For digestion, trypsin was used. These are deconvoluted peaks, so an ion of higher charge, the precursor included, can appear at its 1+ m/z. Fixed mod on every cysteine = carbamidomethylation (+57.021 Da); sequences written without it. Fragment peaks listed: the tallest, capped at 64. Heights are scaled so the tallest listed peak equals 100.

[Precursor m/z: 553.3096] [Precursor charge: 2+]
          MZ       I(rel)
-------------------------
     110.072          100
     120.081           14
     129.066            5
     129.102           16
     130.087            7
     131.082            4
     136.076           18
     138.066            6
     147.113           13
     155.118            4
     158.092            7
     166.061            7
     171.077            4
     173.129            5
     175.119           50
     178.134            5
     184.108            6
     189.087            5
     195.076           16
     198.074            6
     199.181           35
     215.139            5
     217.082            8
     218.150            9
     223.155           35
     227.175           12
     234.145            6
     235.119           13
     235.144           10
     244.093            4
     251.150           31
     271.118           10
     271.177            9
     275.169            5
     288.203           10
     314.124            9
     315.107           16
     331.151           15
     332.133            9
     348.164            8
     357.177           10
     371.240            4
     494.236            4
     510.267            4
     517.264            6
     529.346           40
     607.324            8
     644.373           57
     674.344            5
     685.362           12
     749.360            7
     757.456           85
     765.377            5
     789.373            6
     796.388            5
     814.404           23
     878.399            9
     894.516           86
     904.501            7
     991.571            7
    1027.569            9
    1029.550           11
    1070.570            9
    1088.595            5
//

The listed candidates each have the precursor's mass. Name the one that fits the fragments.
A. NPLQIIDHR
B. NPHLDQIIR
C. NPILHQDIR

Answer: B

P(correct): 0.99
Labelled peaks: 175.119 (y1), 288.203 (y2), 529.346 (y4), 644.373 (y5), 757.456 (y6), 894.516 (y7), 991.571 (y8), 158.092 (y1-NH3), 271.177 (y2-NH3), 195.076 (b2-NH3), 331.151 (b3-H2O), 332.133 (b3-NH3), 184.108 (a2), 199.181 (int II-CO), 223.155 (int HL-CO), 227.175 (int II), 235.119 (int PH), 244.093 (int DQ), 251.150 (int HL), 357.177 (int LDQ), 494.236 (int HLDQ), 110.072 (imm(H))